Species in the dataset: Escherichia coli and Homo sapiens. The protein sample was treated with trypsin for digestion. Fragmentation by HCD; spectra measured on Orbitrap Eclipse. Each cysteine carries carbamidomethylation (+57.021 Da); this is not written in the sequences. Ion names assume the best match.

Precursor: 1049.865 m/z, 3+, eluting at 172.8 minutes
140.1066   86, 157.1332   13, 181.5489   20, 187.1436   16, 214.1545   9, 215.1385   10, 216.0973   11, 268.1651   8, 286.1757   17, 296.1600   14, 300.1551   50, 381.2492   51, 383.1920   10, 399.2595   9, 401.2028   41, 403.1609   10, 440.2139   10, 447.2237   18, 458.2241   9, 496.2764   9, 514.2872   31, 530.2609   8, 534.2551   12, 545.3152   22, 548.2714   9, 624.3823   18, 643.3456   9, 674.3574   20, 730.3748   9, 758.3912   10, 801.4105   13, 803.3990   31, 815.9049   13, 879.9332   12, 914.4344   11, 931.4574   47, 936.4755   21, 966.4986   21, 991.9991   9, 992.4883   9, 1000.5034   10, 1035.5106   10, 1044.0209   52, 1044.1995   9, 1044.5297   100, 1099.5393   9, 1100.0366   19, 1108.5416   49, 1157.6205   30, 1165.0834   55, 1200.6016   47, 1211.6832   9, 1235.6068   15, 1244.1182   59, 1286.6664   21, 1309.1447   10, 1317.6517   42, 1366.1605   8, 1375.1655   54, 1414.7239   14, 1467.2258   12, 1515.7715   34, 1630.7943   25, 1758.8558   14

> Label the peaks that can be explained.
ion	m/z
y4	545.32
y5	674.36
y6	803.40
y7	931.46
y9	1157.62
y10	1286.67
y11	1414.72
y12	1515.77
y12^2	758.39
y13	1630.79
y13^2	815.90
y14	1758.86
y14^2	879.93
y15^2	936.48
y16^2	1000.50
y17^2	1044.02
y18^2	1108.54
y19^2	1165.08
y20^2	1200.60
y21^2	1244.12
y22^2	1317.65
y23^2	1375.17
y24^2	1467.23
b2	215.14
b3	399.26
b4	514.29
y7-NH3	914.43
y16-NH3^2	992.00
y17-NH3^2	1035.51
y18-H2O^2	1099.54
y18-NH3^2	1100.04
y21-NH3^2	1235.61
y22-NH3^2	1309.14
y23-H2O^2	1366.16
b3-H2O	381.25
b4-H2O	496.28
b5-H2O	643.35
b6-H2O	730.37
b7-H2O	801.41
a2	187.14
internal SQ	216.10
internal TK[+56.0262]-H2O	268.17
internal TK[+56.0262]	286.18
internal K[+56.0262]D	300.16
internal TK[+56.0262]D-H2O	383.19
internal TK[+56.0262]D	401.20
internal K[+56.0262]DF	447.22
internal LESQ	458.22
internal K[+56.0262]DFS	534.26
internal TK[+56.0262]DF	548.27
y17^2 iso1	1044.53

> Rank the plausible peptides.
  LTK[+56.0262]DFSALESQLQDTQELLQEENRQK	90%

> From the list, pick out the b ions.
b2, b3 and b4.

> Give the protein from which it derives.
Myosin-9 (MYH9, P35579, Homo sapiens), residues 1299 to 1324.

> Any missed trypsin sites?
Cleavage was missed after R24, for a total of 1.

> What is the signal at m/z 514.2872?
m/z 514.2872, ion b4, the first 4 residues (LTKD), charge 1+.